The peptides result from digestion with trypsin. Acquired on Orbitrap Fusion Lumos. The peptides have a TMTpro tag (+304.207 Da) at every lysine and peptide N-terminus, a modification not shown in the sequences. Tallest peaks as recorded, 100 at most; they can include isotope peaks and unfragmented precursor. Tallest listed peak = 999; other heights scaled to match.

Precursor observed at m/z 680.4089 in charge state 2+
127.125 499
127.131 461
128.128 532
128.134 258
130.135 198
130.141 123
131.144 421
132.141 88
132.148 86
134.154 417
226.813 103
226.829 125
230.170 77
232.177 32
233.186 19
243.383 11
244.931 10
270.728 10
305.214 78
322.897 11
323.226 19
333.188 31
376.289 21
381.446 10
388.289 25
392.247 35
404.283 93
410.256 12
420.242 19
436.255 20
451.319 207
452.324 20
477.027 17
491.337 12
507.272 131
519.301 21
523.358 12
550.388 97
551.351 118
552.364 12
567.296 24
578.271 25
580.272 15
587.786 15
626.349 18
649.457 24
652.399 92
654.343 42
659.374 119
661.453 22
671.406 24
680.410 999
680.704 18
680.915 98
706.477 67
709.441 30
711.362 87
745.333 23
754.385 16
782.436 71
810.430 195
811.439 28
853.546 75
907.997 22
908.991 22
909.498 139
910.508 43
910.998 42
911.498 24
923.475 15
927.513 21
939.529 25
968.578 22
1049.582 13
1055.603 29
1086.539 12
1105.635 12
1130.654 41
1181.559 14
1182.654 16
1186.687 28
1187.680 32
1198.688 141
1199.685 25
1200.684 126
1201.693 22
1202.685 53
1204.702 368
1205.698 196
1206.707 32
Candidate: SDFGVVK
Estimated confidence: secure
Runners-up: none close
Modifications: only the fixed ones; Chemical formula: C50[13C]14H104N10[15N]4O17; Theoretical neutral mass: 1358.8055 Da; Bond coverage: 6 of 6; Measured neutral mass: 1358.803 Da; Residues the ladder does not order: none
Identified fragments:
mz,ion
451.32,y1
550.39,y2
649.46,y3
706.48,y4
853.55,y5
968.58,y6
392.25,b1
507.27,b2
654.34,b3
711.36,b4
810.43,b5
909.50,b6
626.35,a3
782.44,a5
671.41,precursor-H2O²⁺
680.41,precursor²⁺
305.21,intact tag
127.13,reporter
127.13,reporter
128.13,reporter
128.13,reporter
130.14,reporter
130.14,reporter
131.14,reporter
132.14,reporter
132.15,reporter
134.15,reporter
452.32,y1 iso1
680.92,precursor²⁺ iso1
811.44,b5 iso1
910.51,b6 iso1